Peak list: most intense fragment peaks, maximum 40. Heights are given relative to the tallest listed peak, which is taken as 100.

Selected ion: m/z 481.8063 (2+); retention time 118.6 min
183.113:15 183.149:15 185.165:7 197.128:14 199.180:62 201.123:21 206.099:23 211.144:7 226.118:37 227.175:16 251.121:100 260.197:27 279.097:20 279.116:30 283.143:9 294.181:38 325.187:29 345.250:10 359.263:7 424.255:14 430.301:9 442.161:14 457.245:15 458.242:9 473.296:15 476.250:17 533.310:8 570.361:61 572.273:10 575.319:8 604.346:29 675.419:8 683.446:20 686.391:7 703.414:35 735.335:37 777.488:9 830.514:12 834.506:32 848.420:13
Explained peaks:
- 260.197: y2
- 359.263: y3
- 430.301: y4
- 473.296: prec-NH3++
- 533.310: b5
- 604.346: b6
- 675.419: a7
- 686.391: b7-NH3
- 703.414: b7
- 777.488: y7
- 834.506: y8
Sequence: KGSFLAVLK
Posterior probability: 99%
PTMs: none | Theoretical neutral mass: 961.5961 Da | Precursor error: +2.1 ppm | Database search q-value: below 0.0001 | Source protein: FAD-binding PCMH-type domain-containing protein (CT0170, Q8KG00) | Position in protein: 333-341 | Observed mass: 961.598 Da | Residues the ladder does not order: S3-L5, L8-K9
Looks chimeric with: LLYDYFK (2+, m/z 481.25): b2 227.175, y2 294.181, y3 457.245, y4 572.273, y5 735.335, y6 848.420

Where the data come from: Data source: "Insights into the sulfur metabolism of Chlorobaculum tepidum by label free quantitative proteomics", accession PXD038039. Biological source: Chlorobaculum tepidum TLS. The sample: material: whole cell lysate; time: 20 hours post incubation. The proteins underwent trypsin digestion. Acquired with HCD fragmentation.